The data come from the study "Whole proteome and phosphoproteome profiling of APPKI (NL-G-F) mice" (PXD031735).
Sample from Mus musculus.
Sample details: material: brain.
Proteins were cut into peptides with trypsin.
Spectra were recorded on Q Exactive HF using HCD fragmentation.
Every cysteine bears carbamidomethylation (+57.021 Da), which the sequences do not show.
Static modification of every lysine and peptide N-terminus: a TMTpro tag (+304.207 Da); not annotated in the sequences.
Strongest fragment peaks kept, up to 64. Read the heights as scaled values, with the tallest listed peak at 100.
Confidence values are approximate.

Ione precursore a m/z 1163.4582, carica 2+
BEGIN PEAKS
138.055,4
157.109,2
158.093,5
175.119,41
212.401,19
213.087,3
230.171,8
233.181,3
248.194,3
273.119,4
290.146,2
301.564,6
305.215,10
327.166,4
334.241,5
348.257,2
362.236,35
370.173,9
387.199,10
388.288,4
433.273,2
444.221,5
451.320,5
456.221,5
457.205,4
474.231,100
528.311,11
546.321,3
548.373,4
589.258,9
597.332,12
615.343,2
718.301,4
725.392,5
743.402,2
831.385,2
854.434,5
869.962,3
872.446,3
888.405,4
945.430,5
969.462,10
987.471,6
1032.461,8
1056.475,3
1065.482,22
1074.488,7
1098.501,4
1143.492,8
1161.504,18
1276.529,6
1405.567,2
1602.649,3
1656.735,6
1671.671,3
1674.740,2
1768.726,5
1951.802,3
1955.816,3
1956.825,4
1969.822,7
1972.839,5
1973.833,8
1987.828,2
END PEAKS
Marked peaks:
175.119 → y1
290.146 → y2
387.199 → y3
474.231 → y4
589.258 → y5
718.301 → y6
831.385 → y7
888.405 → y8
945.430 → y9
362.236 → b1
157.109 → y1-H2O
158.093 → y1-NH3
273.119 → y2-NH3
370.173 → y3-NH3
456.221 → y4-H2O
457.205 → y4-NH3
1143.492 → y11-H3PO4
1602.649 → y15-H3PO4
528.311 → b3-H3PO4
615.343 → b4-H3PO4
743.402 → b5-H3PO4
872.446 → b6-H3PO4
987.471 → b7-H3PO4
334.241 → a1
213.087 → internal PD
305.215 → intact tag
Ranked matches: {"GPS[Phospho]SQEDES[Phospho]GGLEDSPDR": "possible, 40%", "GPSS[Phospho]QEDES[Phospho]GGLEDSPDR": "unlikely, 30%", "GPS[Phospho]S[Phospho]QEDESGGLEDSPDR": "unlikely, 25%"}
Organism: Mus musculus
Precursor neutral mass: 2324.902 Da